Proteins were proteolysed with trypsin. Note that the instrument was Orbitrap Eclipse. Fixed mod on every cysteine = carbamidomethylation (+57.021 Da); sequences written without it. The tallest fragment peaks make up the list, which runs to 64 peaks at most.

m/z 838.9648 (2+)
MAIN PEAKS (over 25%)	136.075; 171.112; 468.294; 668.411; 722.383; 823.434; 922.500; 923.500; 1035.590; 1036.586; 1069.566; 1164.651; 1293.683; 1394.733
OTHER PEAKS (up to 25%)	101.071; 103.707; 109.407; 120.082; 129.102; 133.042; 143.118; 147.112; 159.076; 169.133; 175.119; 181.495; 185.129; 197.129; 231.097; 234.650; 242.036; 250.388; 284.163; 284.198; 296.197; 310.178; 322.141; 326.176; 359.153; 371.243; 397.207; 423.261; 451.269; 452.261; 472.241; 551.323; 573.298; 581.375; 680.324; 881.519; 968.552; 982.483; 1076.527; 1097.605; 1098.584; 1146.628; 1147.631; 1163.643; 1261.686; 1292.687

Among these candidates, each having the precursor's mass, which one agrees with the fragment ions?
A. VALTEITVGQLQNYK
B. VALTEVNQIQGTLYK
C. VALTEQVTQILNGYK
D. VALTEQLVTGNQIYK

D - VALTEQLVTGNQIYK. Matched b and y fragment ions: 6 for A, 8 for B, 7 for C and 12 for D.

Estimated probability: 99%
Labelled peaks: 101.07 imm Q, 129.10 y1-H2O, 136.08 imm Y, 143.12 a2, 147.11 y1, 171.11 b2, 284.20 b3, 310.18 y2, 423.26 y3, 472.24 internal-LTEQ, 551.32 y4, 722.38 y6, 823.43 y7, 922.50 y8, 1035.59 y9, 1036.59 y9+i, 1146.63 y10-NH3, 1163.64 y10, 1292.69 y11
Likely interfering peptide: SAYTSGQVTECAYESNVSLPPVR [z=3] - 159.08 b2, 175.12 y1, 322.14 b3, 371.24 y3, 468.29 y4, 581.38 y5, 668.41 y6, 881.52 y8, 968.55 y9